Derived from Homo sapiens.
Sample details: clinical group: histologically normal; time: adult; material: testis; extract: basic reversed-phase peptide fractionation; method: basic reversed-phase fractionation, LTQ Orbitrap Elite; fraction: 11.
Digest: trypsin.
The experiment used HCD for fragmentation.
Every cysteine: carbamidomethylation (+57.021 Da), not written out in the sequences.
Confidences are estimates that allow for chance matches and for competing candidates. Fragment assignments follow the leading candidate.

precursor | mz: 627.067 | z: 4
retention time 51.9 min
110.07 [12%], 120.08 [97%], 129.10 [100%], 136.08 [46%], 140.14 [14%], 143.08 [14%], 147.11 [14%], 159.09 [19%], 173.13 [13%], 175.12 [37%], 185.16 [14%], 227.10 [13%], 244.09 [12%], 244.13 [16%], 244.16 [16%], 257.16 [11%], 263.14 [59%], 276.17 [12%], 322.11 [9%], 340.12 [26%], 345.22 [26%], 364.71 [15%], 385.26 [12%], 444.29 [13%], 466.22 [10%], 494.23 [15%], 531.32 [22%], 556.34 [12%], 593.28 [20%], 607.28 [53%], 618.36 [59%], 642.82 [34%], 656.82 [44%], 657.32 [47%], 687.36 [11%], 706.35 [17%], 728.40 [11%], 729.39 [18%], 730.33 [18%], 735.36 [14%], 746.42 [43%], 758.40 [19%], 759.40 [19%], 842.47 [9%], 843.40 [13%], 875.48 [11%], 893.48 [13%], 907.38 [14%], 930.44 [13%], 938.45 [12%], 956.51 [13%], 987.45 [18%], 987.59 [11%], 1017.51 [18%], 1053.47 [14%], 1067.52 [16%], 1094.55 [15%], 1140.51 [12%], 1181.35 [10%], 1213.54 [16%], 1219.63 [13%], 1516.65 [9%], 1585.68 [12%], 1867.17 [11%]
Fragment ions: {"imm H": 110.07, "imm F": 120.08, "y1": 175.12, "int(PE)": 227.10, "int(VGS)": 244.13, "y2-NH3": 257.16, "b3-H2O": 322.11, "b3": 340.12, "y3": 345.22, "y7-H2O^2": 364.71, "y4": 444.29, "b10^2": 494.23, "y5": 531.32, "b12^2": 607.28, "y6": 618.36, "b13^2": 656.82, "b13^2 13C": 657.32, "b14^2": 706.35, "y7-H2O": 728.40, "y7-NH3": 729.39, "b7": 730.33, "y7": 746.42, "b8": 843.40, "y8-H2O": 875.48, "y8": 893.48, "b9": 930.44, "b10": 987.45, "y11": 1094.55, "b12": 1213.54}
Interpretation: SDHPVGHISGPEVVGSGFQSSVAVR (0.99)
Modified residues: none | Formula: C108H169N33O36 | Share of listed intensity explained: 52% | Cleavages seen: 15 of 24 | Neutral mass: 2504.239 Da | Stretches of unproven order: S1-H3, P4-H7, P11-E12, G15-G17, A23-V24